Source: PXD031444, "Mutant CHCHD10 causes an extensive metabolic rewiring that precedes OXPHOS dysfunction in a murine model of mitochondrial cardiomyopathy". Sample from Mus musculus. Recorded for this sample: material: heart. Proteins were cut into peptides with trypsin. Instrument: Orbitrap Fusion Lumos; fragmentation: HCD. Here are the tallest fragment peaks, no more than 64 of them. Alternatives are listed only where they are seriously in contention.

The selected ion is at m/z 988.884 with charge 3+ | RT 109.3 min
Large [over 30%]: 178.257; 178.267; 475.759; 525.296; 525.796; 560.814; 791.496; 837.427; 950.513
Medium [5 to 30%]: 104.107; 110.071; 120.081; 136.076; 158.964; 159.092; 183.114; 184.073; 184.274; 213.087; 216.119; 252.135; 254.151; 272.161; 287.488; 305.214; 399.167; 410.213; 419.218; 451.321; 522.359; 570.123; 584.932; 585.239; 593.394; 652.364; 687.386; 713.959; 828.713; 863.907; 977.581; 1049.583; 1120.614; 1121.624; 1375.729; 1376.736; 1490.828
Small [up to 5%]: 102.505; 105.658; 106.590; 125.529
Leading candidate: [+304.2071]-TSESQLVAVTAVVPDWWPTAAK[+304.2071], 99%
Molecular formula: C124[13C]14H216N28[15N]4O39
Bond coverage: 11 of 21
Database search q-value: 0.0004
Protein match: Iron-sulfur cluster assembly factor IBA57, mitochondrial (Iba57, Q8CAK1)
Organism: Mus musculus
Order not fixed by the main ion series: T1-Q5, V9-V12, P14-W16, P18-T19
Explained peaks:
* 159.092 = W immonium
* 254.151 = internal-AVT-H2O
* 272.161 = internal-AVT
* 305.214 = intact tag
* 399.167 = internal-PDW
* 451.321 = y1
* 522.359 = y2
* 593.394 = y3
* 791.496 = y5
* 837.427 = b5
* 950.513 = b6
* 977.581 = y6
* 1049.583 = b7
* 1120.614 = b8
* 1121.624 = b8 isotope
* 1375.729 = y9
* 1376.736 = y9 isotope
* 1490.828 = b12